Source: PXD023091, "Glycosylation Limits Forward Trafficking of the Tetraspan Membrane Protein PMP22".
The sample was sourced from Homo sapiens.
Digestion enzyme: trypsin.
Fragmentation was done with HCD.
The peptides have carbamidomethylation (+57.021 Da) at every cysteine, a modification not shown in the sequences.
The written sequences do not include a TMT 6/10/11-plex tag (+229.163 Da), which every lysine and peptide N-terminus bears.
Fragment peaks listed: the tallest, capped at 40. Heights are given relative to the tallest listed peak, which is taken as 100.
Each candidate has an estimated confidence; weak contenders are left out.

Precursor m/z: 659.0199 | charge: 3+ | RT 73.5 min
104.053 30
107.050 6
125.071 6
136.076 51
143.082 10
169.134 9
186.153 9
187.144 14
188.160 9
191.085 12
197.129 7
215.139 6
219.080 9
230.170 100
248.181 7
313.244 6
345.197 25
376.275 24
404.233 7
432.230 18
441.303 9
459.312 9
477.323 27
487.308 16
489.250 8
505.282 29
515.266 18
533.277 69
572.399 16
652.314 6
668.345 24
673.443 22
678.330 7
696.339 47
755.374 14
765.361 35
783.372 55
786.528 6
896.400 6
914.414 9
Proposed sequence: DSTYSMSSTLTLT(-h2o)K (confidence 0.75) or DSTYSMSSTLT(-h2o)LTK (confidence 0.10)
Same sequence; the site is what is uncertain.
Ion assignments under the best match: 230.170 intact tag; 533.277 b3; 783.372 b5; 136.076 immonium Y; 696.339 b4; 765.361 b5-H2O; 104.053 immonium M; 505.282 a3; 345.197 b1; 376.275 y1; 668.345 a4; 673.443 y4; 432.230 b2; 515.266 b3-H2O; 572.399 y3; 755.374 a5; 187.144 internal TL-CO; 191.085 internal SM-CO; 169.134 internal LT(-h2o)-CO; 441.303 y2-H2O; 459.312 y2; 219.080 internal SM; 914.414 b6; 197.129 internal LT(-h2o); 404.233 a2; 678.330 b4-H2O; 896.400 b6-H2O; 786.528 y5; 215.139 internal TL